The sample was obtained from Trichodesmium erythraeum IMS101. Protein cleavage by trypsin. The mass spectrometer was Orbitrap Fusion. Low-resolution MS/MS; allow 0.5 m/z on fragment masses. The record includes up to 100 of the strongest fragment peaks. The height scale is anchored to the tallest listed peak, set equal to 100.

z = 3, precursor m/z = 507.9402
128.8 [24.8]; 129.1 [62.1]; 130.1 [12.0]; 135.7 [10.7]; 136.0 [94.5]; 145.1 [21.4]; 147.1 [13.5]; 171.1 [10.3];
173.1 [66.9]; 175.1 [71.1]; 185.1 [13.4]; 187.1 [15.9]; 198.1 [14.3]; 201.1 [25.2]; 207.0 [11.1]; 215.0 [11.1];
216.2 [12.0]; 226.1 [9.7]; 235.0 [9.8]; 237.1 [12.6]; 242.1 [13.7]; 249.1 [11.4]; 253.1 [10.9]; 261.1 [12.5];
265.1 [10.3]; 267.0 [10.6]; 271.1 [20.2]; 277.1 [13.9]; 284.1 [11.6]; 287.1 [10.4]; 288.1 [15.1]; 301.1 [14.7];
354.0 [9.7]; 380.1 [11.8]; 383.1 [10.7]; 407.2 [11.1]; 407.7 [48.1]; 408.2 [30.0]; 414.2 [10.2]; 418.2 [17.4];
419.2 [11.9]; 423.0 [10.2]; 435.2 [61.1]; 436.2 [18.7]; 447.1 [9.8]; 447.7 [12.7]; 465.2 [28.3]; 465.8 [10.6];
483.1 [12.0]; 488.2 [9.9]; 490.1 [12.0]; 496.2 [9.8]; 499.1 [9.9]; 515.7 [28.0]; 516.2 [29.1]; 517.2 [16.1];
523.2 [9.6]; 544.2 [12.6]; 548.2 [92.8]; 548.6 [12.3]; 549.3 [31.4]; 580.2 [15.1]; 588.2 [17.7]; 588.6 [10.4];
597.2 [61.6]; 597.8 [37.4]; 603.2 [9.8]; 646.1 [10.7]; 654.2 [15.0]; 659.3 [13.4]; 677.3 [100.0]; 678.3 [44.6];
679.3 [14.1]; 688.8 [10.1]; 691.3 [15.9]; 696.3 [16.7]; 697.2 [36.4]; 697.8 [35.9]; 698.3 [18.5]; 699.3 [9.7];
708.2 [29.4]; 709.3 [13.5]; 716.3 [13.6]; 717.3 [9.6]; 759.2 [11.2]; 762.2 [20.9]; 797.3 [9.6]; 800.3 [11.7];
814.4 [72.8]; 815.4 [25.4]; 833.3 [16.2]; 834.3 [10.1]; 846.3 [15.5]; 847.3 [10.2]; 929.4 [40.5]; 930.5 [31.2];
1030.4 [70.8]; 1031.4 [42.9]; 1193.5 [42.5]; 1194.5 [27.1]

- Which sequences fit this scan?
  1) KSLYTDHEIFLR (prob. 0.99)

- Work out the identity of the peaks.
  175.1 [y(1)+]; 288.1 [y(2)+]; 435.2 [y(3)+]; 548.2 [y(4)+]; 677.3 [y(5)+]; 814.4 [y(6)+]; 407.7 [y(6)++]; 929.4 [y(7)+]; 1030.4 [y(8)+]; 516.2 [y(8)++]; 1193.5 [y(9)+]; 597.2 [y(9)++]; 697.2 [y(11)++]; 708.2 [b(6)+]; 544.2 [b(9)++]; 271.1 [y(2)-NH3+]; 418.2 [y(3)-NH3+]; 659.3 [y(5)-H2O+]; 198.1 [b(2)-H2O+]; 465.2 [y(7)++ or y(11)+++]; 136.0 [immonium Y]; 436.2 [y(3)+ M+1]; 678.3 [y(5)+ M+1]; 709.3 [b(6)+ M+1]; 815.4 [y(6)+ M+1]; 1031.4 [y(8)+ M+1]; 1194.5 [y(9)+ M+1]

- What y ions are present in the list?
  y1, y2, y3, y4, y5, y6, y7, y8, y9 and y11.